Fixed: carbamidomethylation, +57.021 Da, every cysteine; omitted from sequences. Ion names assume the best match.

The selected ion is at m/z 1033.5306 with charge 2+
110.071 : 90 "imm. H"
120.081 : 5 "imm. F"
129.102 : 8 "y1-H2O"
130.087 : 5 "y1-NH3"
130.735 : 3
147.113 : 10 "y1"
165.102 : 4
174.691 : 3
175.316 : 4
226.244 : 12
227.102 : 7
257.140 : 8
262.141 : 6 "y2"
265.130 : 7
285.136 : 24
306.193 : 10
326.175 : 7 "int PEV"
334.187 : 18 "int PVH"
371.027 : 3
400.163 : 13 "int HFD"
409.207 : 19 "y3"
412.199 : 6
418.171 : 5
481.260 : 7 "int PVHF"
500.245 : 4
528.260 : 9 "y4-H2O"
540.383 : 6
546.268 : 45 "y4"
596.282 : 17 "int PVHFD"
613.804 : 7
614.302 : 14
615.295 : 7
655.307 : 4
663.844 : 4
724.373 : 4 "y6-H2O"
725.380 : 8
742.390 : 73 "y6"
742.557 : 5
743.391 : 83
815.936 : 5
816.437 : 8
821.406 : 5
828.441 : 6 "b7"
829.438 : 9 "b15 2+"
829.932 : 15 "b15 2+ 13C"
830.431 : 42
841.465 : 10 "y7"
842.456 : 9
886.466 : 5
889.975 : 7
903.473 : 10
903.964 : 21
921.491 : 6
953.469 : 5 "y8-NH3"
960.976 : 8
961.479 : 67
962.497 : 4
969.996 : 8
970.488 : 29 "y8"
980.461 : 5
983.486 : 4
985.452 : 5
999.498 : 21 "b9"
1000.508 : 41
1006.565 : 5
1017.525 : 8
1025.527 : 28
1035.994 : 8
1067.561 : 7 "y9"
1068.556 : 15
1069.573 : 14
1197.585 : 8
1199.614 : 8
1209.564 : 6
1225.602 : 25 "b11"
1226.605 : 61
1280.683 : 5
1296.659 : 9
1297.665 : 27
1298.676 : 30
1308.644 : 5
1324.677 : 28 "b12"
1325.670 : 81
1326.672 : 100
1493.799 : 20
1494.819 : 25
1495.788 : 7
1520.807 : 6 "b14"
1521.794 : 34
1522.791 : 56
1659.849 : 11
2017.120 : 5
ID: RVVIACEGNPEVPVHFDK (prob. 0.99)
Modifications: only the fixed ones
Formula: C91H144N26O27S
Mass error: +2.5 ppm
Explained intensity: 31%
Bond coverage: 9 of 17
Order taken from the database: R1-E7, G8-N9, P13-V14

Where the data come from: Proteins were digested with trypsin. Acquired on Orbitrap Exploris 480.